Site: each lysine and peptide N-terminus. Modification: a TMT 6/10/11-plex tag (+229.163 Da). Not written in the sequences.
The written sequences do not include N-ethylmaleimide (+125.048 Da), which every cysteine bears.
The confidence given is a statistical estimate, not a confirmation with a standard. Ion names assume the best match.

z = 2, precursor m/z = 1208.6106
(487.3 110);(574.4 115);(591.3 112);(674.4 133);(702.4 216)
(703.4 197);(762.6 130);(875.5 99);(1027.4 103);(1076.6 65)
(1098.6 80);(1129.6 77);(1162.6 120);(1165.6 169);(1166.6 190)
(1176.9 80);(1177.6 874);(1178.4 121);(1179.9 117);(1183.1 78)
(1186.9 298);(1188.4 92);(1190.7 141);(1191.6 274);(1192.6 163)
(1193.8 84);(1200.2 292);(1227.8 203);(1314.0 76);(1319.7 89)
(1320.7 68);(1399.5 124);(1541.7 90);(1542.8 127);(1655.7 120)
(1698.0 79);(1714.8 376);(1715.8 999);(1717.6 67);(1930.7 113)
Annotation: 762.6 y8, 875.5 y9 +L, 1714.8 y16, 487.3 b2 +EQ, 574.4 b3 +S, 702.4 b4 +Q, 1027.4 b6 +PC, 1098.6 b7 +A, 1227.8 b8 +E, 1541.7 b11 +NTV, 1698.0 y16-NH3, 674.4 a4
Top hit: EQSQPCAENTVLSSGLTAAR
How sure: high
Runners-up: nothing close
Modified residues: only the fixed ones; Formula: C97[13C]4H167N28[15N]O37S; Error: +6.8 ppm; Backbone bonds with an ion: 8 of 19; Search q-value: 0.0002; Observed mass: 2415.207 Da

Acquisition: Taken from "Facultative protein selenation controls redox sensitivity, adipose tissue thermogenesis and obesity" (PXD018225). The sample derives from Mus musculus. Digestion enzyme: trypsin. Mass spectrometer LTQ Orbitrap Velos, fragmentation CID. Low-resolution MS/MS; allow 0.5 m/z on fragment masses.